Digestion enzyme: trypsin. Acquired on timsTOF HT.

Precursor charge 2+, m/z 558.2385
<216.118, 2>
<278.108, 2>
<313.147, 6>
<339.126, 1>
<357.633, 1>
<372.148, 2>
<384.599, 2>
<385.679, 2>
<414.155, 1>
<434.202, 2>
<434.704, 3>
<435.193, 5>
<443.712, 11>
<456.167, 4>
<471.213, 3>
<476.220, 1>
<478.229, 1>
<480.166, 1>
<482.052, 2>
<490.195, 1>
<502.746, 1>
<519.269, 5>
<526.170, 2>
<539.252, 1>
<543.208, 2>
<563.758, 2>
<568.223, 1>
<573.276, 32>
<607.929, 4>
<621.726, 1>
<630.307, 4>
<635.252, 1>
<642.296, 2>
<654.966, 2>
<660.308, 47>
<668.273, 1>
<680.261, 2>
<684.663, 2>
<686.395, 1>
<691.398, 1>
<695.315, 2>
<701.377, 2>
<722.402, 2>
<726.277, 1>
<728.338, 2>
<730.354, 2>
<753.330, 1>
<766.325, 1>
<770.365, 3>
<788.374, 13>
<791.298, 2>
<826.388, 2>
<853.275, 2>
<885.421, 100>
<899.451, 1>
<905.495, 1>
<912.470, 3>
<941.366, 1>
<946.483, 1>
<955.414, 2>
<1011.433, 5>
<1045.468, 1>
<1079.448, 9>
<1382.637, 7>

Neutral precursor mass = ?
By the relation M = (m/z − 1.00728) × 2, M is 1114.462 Da.

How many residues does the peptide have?
Residues: 9.

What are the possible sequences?
DDPQSPWDR - confident

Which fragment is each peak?
y3 (476.22), y4 (573.28), y5 (660.31), y6 (788.37), y7 (885.42), b4 (456.17), b5 (543.21), b8 (941.37), y5-H2O (642.30), y6-H2O (770.37), y6-H2O^2 (385.68), y7-H2O^2 (434.20), y7-NH3^2 (434.70), b5-NH3 (526.17)

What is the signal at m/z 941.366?
Identity of m/z 941.366: b8 - the first 8 residues (DDPQSPWD), charge 1+.